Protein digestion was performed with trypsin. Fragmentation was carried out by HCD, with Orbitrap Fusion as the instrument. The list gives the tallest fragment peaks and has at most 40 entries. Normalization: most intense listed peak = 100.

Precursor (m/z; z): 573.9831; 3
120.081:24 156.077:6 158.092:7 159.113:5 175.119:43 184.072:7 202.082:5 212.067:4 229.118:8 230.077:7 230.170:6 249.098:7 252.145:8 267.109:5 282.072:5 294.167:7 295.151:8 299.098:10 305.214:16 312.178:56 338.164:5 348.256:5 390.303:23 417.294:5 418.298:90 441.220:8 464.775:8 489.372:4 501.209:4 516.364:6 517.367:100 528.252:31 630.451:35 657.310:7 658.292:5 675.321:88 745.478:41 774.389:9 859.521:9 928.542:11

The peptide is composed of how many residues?
The peptide is 12 residues long.

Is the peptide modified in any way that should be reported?
Yes, a TMTpro tag on the N-terminus.

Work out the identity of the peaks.
| m/z | ion |
|---|---|
| 175.119 | y1 |
| 312.178 | y2 |
| 441.220 | y3 |
| 528.252 | y4 |
| 675.321 | y5 |
| 338.164 | y5(2+) |
| 774.389 | y6 |
| 418.298 | b1 |
| 517.367 | b2 |
| 630.451 | b3 |
| 745.478 | b4 |
| 859.521 | b5 |
| 158.092 | y1-NH3 |
| 294.167 | y2-H2O |
| 295.151 | y2-NH3 |
| 657.310 | y5-H2O |
| 658.292 | y5-NH3 |
| 928.542 | b6-H2O |
| 390.303 | a1 |
| 489.372 | a2 |
| 184.072 | int NS-H2O |
| 202.082 | int NS |
| 229.118 | int LD |
| 230.077 | int DN |
| 249.098 | int EH-H2O |
| 267.109 | int EH |
| 501.209 | int FSEH |
| 120.081 | F immonium |
| 305.214 | cleaved tag |

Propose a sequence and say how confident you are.
[TMTpro]-IVLDNSVFSEHR 99%

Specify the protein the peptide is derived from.
Clathrin heavy chain 1 (Cltc, P11442), residues 1011 to 1022.